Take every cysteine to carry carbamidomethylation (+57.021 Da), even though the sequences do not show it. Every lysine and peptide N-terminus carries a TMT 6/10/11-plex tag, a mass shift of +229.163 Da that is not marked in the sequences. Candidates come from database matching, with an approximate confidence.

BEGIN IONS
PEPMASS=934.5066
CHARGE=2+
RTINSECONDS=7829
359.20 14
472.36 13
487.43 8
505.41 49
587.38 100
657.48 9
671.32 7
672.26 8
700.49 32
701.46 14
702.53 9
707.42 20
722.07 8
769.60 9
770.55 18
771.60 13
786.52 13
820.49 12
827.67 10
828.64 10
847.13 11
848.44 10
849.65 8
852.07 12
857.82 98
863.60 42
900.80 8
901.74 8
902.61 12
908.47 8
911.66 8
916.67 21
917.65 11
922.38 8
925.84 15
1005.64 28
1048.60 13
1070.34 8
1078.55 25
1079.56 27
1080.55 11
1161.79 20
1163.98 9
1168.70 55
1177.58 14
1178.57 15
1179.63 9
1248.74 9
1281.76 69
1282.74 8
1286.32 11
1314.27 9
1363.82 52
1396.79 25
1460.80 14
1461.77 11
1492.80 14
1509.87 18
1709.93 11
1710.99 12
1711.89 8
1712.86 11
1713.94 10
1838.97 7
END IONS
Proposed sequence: EIDIYANLSDEK
Confidence: 0.99
Elemental formula: C77[13C]8H136N16[15N]2O28; Theoretical neutral mass: 1866.9981 Da; Error: +0.3 ppm; From protein: UPF0547 protein C16orf87 (C16orf87, Q6PH81); Residues: 121-132; Protein's organism: Homo sapiens; Order not fixed by the main ion series: A6-N7
Identified fragments: 359.20 b1, 472.36 b2, 487.43 y2-H2O, 505.41 y2, 587.38 b3, 700.49 b4, 701.46 b4 M+1, 707.42 y4, 820.49 y5, 863.60 b5, 916.67 b6-H2O, 917.65 b6-H2O M+1, 925.84 precursor-H2O++, 1005.64 y7, 1048.60 b7, 1161.79 b8, 1168.70 y8, 1248.74 b9, 1281.76 y9, 1282.74 y9 M+1, 1363.82 b10, 1396.79 y10, 1492.80 b11, 1509.87 y11

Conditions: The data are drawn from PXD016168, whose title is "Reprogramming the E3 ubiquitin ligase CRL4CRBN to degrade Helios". The biological material was derived from Homo sapiens. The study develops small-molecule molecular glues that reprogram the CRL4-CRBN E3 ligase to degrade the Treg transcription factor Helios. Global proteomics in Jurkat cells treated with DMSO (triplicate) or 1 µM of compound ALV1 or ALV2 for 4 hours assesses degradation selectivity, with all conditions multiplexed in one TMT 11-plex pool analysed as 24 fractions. Recorded for this sample: run type: fraction series; strain: Jurkat; material: cells; health: T-cell acute lymphoblastic leukemia cell line; time: 4 hours; tmt channels: vehicle (DMSO) x3, ALV1 1 µM, ALV2 1 µM; fraction: 17. Protease: trypsin. Fragmentation was carried out by CID, with Orbitrap Fusion Lumos as the instrument. MS2 resolution: low (0.5 m/z tolerance).